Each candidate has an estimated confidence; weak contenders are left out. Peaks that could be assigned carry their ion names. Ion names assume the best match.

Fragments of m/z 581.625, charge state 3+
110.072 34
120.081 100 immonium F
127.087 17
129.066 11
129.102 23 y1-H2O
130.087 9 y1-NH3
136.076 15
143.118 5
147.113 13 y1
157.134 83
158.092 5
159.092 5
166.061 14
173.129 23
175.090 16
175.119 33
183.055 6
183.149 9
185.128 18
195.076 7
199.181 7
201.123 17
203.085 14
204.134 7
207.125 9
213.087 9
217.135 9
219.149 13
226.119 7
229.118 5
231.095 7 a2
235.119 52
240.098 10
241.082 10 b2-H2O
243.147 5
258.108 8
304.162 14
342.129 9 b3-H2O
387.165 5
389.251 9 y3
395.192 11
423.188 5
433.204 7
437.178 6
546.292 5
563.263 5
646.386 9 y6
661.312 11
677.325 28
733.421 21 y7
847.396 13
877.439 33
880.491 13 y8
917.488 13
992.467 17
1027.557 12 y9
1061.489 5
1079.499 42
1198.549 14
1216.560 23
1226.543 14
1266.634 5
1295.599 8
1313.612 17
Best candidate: EETVEQFFSSAVNKK
Match probability: 0.90
Competing matches: n/a
Mods: none | Elemental formula: C77H119N19O27 | Monoisotopic mass: 1741.8523 Da | Intensity explained: 23% | Backbone bonds with an ion: 6 of 14 | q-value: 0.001 | Observed mass: 1741.853 Da | Residues whose order the peaks leave open: E1-Q6, S10-V12, N13-K14

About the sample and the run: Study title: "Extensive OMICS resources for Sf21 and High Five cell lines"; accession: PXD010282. The study's record names Spodoptera frugiperda and Trichoplusia ni. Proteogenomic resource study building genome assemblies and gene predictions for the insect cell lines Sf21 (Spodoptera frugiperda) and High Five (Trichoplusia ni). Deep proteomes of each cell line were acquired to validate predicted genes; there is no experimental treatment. Sample conditions: strain: Sf21; material: cells; extract: tryptic peptides, high pH reversed-phase prefractionated; method: MaxQuant Andromeda peak list, HCD FTMS. Digest: trypsin. Fragment m/z values are singly charged equivalents where a charge could be assigned, and as recorded otherwise.